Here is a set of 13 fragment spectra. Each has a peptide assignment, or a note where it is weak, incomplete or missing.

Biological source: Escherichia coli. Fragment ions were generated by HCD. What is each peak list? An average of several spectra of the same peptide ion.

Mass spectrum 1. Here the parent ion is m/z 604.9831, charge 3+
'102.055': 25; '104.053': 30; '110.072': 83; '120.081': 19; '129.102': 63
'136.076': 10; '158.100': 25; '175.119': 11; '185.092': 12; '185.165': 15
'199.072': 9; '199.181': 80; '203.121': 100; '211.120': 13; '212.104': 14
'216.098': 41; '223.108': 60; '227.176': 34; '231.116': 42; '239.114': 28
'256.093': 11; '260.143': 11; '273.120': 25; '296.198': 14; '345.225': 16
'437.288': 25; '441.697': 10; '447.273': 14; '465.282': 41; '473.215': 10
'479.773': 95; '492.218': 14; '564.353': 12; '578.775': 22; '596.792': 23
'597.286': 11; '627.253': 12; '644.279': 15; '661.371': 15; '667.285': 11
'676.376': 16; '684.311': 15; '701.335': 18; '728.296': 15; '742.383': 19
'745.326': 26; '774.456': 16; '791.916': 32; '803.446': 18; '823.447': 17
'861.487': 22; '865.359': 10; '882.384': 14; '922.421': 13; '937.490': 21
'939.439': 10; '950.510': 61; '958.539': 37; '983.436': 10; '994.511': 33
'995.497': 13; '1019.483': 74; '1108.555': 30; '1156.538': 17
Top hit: MVVTLIHPIAMDDGLR[Dioxidation] [90%]
Molecular formula: C78H133N21O24S2 | Calculated mass: 1811.9274 Da
Peaks accounted for:
- 203.121: a_2
- 110.072: H immonium
- 1019.483: y_9
- 231.116: b_2
- 465.282: internal-TLIH
- 791.916: y_14++
- 104.053: M immonium
- 578.775: y_10++
- 742.383: y_13++
- 1156.538: y_10
- 922.421: y_8

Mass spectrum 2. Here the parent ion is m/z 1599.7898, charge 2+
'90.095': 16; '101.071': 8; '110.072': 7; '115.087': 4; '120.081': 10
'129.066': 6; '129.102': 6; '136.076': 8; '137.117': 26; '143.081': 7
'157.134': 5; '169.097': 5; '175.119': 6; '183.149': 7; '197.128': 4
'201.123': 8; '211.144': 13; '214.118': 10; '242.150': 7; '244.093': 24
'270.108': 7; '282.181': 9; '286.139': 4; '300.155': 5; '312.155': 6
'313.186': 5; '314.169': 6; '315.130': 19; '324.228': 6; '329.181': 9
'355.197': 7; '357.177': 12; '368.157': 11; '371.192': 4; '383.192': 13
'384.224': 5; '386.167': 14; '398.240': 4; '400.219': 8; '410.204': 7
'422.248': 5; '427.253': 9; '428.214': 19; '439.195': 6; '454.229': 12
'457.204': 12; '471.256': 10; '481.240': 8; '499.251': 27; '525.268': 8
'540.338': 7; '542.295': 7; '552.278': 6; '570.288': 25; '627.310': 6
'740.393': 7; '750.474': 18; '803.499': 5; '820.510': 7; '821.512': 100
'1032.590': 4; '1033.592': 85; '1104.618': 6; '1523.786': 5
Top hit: AGDIAAAIGLK[Carboxymethyl]DVTTGDTLC[Carboxymethyl]DPDAPIILER[Carboxymethyl] [60%]
Peaks accounted for:
- 499.251: b_6
- 570.288: b_7
- 244.093: b_3
- 428.214: b_5
- 357.177: b_4
- 471.256: a_6
- 329.181: a_4
- 400.219: a_5
- 481.240: b_6-H2O
- 101.071: a_2
- 740.393: b_9
- 542.295: a_7
- 410.204: b_5-H2O
- 129.066: b_2
- 552.278: b_7-H2O

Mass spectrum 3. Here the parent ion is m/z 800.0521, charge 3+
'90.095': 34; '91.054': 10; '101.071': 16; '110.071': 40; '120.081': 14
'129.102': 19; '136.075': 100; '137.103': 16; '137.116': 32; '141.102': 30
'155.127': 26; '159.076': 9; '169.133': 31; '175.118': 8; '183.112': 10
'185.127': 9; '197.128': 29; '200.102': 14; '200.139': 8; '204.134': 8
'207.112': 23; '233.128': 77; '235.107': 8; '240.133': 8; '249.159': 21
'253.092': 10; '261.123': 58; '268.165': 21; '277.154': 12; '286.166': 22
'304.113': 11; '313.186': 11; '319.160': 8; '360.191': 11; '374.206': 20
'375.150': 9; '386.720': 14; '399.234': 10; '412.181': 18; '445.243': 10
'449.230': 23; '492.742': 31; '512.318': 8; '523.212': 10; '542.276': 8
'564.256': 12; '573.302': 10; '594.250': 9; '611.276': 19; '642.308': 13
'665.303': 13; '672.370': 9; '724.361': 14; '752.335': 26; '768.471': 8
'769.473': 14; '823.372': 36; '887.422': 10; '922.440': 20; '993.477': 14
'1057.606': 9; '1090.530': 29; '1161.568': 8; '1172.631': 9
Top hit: VPYIAQVM[Carbamidomethyl]NDAPAVASTDYM[Carbamidomethyl]K [30%]; else VPYIAQVMNDAPAVASTD[Carbamidomethyl]YM[Carbamidomethyl]K [5%]; else VPYIAQVMNDAPAVASTDYM[Carbamidomethyl]K[Carbamidomethyl] [5%]
The doubt is over which residue is modified.
Peaks accounted for for the leading candidate:
- 136.075: Y immonium
- 169.133: a_2
- 197.128: b_2
- 129.102: y_1-H2O
- 101.071: Q immonium
- 360.191: b_3
- 672.370: b_6

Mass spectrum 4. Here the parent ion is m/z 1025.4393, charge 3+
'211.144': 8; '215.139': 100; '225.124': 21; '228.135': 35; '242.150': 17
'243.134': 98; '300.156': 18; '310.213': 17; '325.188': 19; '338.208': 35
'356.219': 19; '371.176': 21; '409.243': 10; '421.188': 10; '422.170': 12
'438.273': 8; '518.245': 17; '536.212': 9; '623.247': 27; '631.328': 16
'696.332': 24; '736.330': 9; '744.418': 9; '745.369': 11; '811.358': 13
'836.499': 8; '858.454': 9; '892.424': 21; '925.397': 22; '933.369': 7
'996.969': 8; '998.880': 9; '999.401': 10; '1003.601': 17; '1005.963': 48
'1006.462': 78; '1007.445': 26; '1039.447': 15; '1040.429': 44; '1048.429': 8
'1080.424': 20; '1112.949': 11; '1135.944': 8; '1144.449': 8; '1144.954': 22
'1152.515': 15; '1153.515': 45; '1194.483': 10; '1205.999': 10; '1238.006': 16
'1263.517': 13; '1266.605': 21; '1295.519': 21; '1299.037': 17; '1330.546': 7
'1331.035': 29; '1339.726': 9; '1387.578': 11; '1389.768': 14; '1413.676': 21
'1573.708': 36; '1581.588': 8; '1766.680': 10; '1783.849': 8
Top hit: ELIADSVEYMV[Oxidation]NAHCADAMVC[Carbamidomethyl]ISNC[Carbamidomethyl]DK [90%]
Molecular formula: C125H200N34O46S5 | Calculated mass: 3073.2960 Da
Peaks accounted for:
- 215.139: a_2
- 243.134: b_2
- 338.208: b_3-H2O
- 623.247: y_5
- 1266.605: b_11
- 225.124: b_2-H2O
- 1295.519: y_11-NH3
- 356.219: b_3
- 300.156: internal-IAD
- 422.170: y_3
- 409.243: b_4-H2O
- 536.212: y_4
- 736.330: y_6

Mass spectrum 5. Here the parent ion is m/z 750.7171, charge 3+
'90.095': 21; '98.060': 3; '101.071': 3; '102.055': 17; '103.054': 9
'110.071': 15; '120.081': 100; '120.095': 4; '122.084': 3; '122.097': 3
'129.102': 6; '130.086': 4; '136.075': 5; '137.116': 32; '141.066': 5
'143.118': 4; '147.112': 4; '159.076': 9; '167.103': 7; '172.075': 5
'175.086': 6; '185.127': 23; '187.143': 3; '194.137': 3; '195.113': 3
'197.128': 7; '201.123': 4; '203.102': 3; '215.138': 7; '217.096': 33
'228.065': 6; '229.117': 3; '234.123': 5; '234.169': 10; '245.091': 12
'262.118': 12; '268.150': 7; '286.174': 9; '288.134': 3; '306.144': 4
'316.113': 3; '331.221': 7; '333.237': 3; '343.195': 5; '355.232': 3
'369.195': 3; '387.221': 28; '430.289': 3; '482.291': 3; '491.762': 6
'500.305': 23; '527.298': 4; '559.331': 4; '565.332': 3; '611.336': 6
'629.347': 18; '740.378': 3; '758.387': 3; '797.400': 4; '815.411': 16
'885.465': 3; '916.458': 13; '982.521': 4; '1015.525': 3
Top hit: FNPPK[Label:13C(6)15N(2)]VEGKDDVTGEELTTR[Label:13C(6)15N(4)] [99%]
Molecular formula: C84[13C]12H154N20[15N]6O35 | Calculated mass: 2249.1295 Da
Peaks accounted for:
- 120.081: F immonium
- 387.221: y_3
- 500.305: y_4
- 185.127: y_1
- 629.347: y_5
- 102.055: E immonium
- 815.411: y_7
- 916.458: y_8
- 245.091: b_2-NH3
- 262.118: b_2
- 234.169: internal-PK[Label:13C(6)15N(2)]
- 159.076: internal-TG
- 286.174: y_2
- 331.221: internal-PPK[Label:13C(6)15N(2)]
- 197.128: internal-LT-H2O
- 215.138: internal-LT
- 611.336: y_5-H2O
- 141.066: internal-TG-H2O
- 234.123: a_2
- 201.123: internal-VT
- 797.400: y_7-H2O
- 559.331: internal-PPK[Label:13C(6)15N(2)]VE
- 333.237: internal-PK[Label:13C(6)15N(2)]V
- 758.387: y_6
- 187.143: internal-LT-CO
- 195.113: internal-PP
- 203.102: internal-TT
- 740.378: y_6-H2O
- 482.291: y_4-H2O
- 229.117: internal-VE
- 1015.525: y_9
- 430.289: internal-PPK[Label:13C(6)15N(2)]V
- 316.113: internal-GEE

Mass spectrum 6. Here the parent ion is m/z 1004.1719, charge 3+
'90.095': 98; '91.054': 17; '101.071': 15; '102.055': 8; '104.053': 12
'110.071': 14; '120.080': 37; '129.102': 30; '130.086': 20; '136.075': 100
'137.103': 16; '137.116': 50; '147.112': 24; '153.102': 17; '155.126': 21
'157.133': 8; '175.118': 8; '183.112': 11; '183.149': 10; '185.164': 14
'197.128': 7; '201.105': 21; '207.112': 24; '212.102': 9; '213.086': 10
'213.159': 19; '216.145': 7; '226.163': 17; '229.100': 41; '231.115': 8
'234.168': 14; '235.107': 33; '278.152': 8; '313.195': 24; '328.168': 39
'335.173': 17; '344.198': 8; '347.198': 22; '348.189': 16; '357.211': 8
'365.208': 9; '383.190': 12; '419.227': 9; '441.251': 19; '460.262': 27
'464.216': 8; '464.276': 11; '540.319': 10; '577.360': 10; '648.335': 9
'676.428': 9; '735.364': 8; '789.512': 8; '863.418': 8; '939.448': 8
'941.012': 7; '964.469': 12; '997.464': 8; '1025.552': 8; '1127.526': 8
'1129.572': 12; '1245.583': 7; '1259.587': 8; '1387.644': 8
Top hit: YAIALNLERDSVGAVVM[Carbamidomethyl]GPYADLAEGMK [75%]; else YAIALNLE[Carbamidomethyl]RDSVGAVVMGPYADLAEGMK [5%]; else YAIALNLERD[Carbamidomethyl]SVGAVVMGPYADLAEGMK [5%]
The doubt is over which residue is modified.
Peaks accounted for for the leading candidate:
- 136.075: Y immonium
- 235.107: b_2
- 129.102: y_1-H2O
- 207.112: a_2
- 147.112: y_1
- 130.086: y_1-NH3
- 335.173: y_3
- 348.189: b_3
- 104.053: M immonium
- 648.335: y_6
- 419.227: b_4
- 102.055: E immonium
- 278.152: y_2
- 464.216: y_4
- 997.464: y_9

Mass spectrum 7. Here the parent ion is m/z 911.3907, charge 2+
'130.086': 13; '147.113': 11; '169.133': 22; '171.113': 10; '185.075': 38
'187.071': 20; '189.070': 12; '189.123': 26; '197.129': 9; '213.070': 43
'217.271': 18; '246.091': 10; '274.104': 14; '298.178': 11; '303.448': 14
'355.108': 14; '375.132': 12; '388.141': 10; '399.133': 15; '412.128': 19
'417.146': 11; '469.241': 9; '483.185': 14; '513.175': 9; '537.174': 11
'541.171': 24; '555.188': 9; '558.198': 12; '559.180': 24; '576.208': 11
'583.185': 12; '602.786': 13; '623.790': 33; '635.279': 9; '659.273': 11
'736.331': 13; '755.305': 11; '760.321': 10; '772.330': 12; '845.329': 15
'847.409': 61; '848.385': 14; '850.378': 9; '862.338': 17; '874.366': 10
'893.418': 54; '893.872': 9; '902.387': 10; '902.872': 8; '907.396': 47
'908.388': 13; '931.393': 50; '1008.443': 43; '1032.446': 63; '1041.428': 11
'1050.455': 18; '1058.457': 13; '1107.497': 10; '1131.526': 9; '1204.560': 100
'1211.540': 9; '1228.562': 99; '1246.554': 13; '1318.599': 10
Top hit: [Acetyl]-GMGESNPVTGNTC[Carbamidomethyl]DNVK [98%]
Molecular formula: C71H116N22O30S2 | Calculated mass: 1820.7669 Da
Peaks accounted for:
- 1204.560: y_11
- 907.396: y_8
- 213.070: b_2-H2O
- 1008.443: y_9
- 399.133: b_4-H2O
- 274.104: internal-GES
- 736.331: y_6
- 602.786: y_11++
- 130.086: y_1-NH3
- 908.388: y_8 13C
- 298.178: internal-PVT
- 417.146: b_4
- 147.113: y_1
- 1107.497: y_10
- 388.141: internal-GESN
- 1318.599: y_12
- 902.387: precursor-H2O++
- 635.279: y_5
- 469.241: internal-PVTGN
- 850.378: y_7
- 902.872: precursor-NH3++

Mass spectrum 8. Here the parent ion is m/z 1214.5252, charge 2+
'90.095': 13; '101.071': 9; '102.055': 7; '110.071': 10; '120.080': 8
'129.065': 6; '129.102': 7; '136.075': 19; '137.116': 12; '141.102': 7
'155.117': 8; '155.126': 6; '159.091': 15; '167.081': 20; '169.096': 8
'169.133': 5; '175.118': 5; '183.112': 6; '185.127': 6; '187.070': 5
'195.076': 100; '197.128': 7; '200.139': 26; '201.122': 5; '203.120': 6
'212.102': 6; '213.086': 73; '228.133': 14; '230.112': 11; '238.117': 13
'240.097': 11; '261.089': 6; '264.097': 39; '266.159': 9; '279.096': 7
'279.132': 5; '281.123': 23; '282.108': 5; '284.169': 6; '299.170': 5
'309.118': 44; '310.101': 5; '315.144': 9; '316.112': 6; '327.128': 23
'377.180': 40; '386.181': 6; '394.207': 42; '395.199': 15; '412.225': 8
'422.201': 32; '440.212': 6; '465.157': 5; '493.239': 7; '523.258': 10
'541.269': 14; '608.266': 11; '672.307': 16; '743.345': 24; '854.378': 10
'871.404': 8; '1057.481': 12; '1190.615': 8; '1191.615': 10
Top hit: EMNIADYDAE[Carbamidomethyl]LWQAM[Carbamidomethyl]EQEK [5%]; else EMNIAD[Carbamidomethyl]YDAELWQAM[Carbamidomethyl]EQEK [5%]; else EMNIADYD[Carbamidomethyl]AELWQAM[Carbamidomethyl]EQEK [5%]; else EMNIADYDAELWQAM[Carbamidomethyl]E[Carbamidomethyl]QEK [5%]
The doubt is over which residue is modified.
Peaks accounted for for the leading candidate:
- 136.075: Y immonium
- 159.091: W immonium
- 101.071: Q immonium
- 102.055: a_1
- 129.102: y_1-H2O
- 261.089: b_2

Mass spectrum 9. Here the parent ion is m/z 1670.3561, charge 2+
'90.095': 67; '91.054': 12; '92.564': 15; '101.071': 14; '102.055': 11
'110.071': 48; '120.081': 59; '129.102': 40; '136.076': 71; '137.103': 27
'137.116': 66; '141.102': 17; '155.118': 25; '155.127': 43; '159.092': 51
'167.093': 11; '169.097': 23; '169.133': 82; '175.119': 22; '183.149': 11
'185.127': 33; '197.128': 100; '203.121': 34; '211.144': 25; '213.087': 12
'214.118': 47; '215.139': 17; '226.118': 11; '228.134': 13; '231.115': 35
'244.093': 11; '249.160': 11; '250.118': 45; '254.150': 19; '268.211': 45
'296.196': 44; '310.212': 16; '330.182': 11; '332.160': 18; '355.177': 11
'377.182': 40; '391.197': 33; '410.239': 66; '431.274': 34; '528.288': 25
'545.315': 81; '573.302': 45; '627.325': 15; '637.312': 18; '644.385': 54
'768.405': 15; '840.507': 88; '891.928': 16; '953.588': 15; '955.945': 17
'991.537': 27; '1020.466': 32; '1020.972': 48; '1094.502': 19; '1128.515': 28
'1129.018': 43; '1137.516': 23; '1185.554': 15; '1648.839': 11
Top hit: VMVTSHLGR[Label:13C(6)15N(4)]PTEGEYNEEFSLLPVVNYLK[Label:13C(6)15N(2)] [99%]
Molecular formula: C138[13C]12H233N31[15N]6O46S | Calculated mass: 3338.6976 Da
Peaks accounted for:
- 197.128: internal-PV
- 840.507: y_7
- 169.133: internal-PV-CO
- 545.315: y_4
- 136.076: Y immonium
- 137.116: y_1-H2O
- 410.239: internal-PVVN
- 120.081: F immonium
- 644.385: y_5
- 1020.972: b_18++ 13C
- 110.071: H immonium
- 214.118: internal-VN
- 573.302: internal-PVVNY
- 268.211: y_2
- 296.196: internal-PVV
- 1129.018: b_20-NH3++
- 155.127: y_1
- 377.182: internal-VNY
- 231.115: b_2
- 203.121: a_2
- 431.274: y_3
- 391.197: internal-NYL
- 1020.466: b_18++
- 1128.515: b_20-H2O++
- 991.537: b_9
- 528.288: y_4-NH3
- 211.144: internal-LP
- 1137.516: b_20++
- 332.160: internal-MVT
- 637.312: b_6-H2O
- 955.945: b_17++
- 310.212: internal-LPV
- 1185.554: b_21-NH3++
- 768.405: b_7
- 953.588: y_8
- 102.055: E immonium
- 183.149: internal-LP-CO
- 330.182: b_3
- 244.093: internal-NE

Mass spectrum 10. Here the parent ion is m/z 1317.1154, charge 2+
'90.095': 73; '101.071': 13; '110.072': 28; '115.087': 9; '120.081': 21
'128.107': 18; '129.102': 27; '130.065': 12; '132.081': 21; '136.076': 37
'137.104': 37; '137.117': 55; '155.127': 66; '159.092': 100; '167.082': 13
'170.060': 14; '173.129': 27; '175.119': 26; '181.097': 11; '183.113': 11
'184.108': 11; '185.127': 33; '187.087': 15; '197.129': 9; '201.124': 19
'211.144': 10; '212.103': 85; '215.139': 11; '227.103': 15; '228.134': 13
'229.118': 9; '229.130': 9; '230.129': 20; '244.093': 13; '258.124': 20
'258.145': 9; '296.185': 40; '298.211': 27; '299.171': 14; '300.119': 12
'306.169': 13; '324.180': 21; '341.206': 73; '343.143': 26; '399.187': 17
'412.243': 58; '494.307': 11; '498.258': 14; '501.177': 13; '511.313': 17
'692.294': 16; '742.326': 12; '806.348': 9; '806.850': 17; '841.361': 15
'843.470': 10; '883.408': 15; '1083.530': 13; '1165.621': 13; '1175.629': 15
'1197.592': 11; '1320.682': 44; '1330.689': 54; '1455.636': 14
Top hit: VTPNM[Carbamidomethyl]S[Carbamidomethyl]TWR[Carbamidomethyl]PCDQVE[Carbamidomethyl]SAVAWK [25%]; else VTPNM[Carbamidomethyl]S[Carbamidomethyl]TWR[Carbamidomethyl]PCD[Carbamidomethyl]QVESAVAWK [20%]; else [Carbamidomethyl]-VTPNM[Carbamidomethyl]S[Carbamidomethyl]TWR[Carbamidomethyl]PCDQVESAVAWK [5%]
The doubt is over which residue is modified.
Peaks accounted for for the leading candidate:
- 159.092: W immonium
- 173.129: a_2
- 129.102: y_1-H2O
- 201.124: b_2
- 101.071: Q immonium
- 183.113: b_2-H2O

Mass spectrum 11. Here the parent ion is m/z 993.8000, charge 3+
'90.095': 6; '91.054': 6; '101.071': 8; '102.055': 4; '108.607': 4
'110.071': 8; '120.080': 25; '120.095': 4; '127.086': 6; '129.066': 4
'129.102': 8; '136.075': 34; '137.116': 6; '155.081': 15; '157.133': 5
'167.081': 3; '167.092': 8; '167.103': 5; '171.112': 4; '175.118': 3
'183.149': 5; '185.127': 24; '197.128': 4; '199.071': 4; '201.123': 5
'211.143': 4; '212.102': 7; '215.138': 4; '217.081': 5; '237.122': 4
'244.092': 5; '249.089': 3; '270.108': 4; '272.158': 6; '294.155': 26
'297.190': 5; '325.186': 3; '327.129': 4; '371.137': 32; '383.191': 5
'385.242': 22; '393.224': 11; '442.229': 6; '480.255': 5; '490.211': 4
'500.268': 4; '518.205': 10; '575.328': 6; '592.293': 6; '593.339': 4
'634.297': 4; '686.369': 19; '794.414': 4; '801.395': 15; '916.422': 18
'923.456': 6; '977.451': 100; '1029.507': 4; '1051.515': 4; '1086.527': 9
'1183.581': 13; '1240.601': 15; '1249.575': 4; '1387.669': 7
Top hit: [Carboxymethyl]-VHVSISNEGADTYLFGPGIDDSVDLSR[Carboxymethyl] [60%]; else APQRVNM[Oxidation]VQFHQSYSYEDFIQGYR [5%]
More than one peptide fits the precursor and some of the fragments.
Peaks accounted for for the leading candidate:
- 136.075: Y immonium
- 120.080: F immonium
- 110.071: H immonium
- 923.456: b_17++
- 102.055: E immonium

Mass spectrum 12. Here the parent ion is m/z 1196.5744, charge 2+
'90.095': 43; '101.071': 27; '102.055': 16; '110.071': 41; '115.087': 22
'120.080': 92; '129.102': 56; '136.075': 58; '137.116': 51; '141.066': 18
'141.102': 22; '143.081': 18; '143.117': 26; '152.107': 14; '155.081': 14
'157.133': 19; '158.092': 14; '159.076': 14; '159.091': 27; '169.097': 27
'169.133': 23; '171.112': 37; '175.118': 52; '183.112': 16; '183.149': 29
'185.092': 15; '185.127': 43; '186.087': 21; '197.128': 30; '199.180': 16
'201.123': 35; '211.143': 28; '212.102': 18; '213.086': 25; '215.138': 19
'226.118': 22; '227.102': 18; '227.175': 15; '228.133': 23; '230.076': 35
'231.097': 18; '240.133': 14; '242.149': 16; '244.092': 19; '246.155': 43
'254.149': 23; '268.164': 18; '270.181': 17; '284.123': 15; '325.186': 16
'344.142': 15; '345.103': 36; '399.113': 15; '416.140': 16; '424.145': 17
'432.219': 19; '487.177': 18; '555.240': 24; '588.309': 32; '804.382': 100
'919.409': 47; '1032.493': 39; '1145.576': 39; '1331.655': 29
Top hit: AANDDLLNSFWLLDSEK[Formyl]GEAR [95%]; else AANDDLLNSFWLLDS[Formyl]EKGEAR [5%]
The doubt is over which residue is modified.
Molecular formula: C104H158N28O37 | Calculated mass: 2391.1343 Da
Peaks accounted for for the leading candidate:
- 804.382: y_7
- 120.080: F immonium
- 175.118: y_1
- 919.409: y_8
- 246.155: y_2
- 1032.493: y_9
- 1145.576: y_10
- 345.103: internal-NDD
- 588.309: y_5
- 1331.655: y_11
- 159.091: W immonium
- 115.087: a_2
- 432.219: y_4
- 143.081: b_2
- 487.177: b_5
- 416.140: internal-ANDD
- 102.055: E immonium
- 344.142: internal-DDL
- 158.092: y_1-NH3

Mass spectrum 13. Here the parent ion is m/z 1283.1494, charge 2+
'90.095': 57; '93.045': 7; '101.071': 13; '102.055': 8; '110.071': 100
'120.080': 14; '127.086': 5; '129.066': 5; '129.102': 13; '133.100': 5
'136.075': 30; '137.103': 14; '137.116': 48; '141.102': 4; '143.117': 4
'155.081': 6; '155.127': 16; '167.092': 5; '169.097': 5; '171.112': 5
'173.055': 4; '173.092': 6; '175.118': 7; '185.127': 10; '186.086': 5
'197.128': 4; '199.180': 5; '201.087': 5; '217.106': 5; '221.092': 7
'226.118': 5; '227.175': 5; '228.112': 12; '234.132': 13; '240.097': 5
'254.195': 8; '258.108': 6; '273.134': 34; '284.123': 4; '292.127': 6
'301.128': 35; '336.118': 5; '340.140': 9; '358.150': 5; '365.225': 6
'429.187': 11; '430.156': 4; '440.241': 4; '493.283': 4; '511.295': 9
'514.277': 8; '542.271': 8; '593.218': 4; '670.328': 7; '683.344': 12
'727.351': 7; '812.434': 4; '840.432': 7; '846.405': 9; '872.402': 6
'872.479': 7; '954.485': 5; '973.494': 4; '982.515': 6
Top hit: HYGALQGLNK[Label:13C(6)15N(2)]AETAEKYGDEQVK[Label:13C(6)15N(2)] [99%]
Molecular formula: C99[13C]12H173N27[15N]4O38 | Calculated mass: 2564.2842 Da
Peaks accounted for:
- 110.071: H immonium
- 137.116: y_1-H2O
- 301.128: b_2
- 273.134: a_2
- 136.075: Y immonium
- 155.127: y_1
- 101.071: Q immonium
- 683.344: y_6
- 429.187: b_4
- 185.127: internal-AL
- 846.405: y_7
- 511.295: y_4
- 340.140: b_3-H2O
- 542.271: b_5
- 102.055: E immonium
- 254.195: y_2
- 514.277: a_5
- 670.328: b_6
- 840.432: b_8
- 221.092: internal-YG
- 727.351: b_7
- 292.127: internal-YGA
- 155.081: internal-TA-H2O
- 258.108: internal-EQ
- 365.225: y_3-NH3
- 173.092: internal-TA
- 186.086: internal-QG
- 954.485: b_9
- 358.150: b_3
- 171.112: internal-GL
- 129.066: internal-GA
- 240.097: internal-EQ-H2O
- 201.087: internal-AE
- 336.118: internal-YGD
- 812.434: a_8
- 143.117: internal-GL-CO
- 173.055: internal-GD
- 430.156: internal-GDEQ
- 493.283: y_4-H2O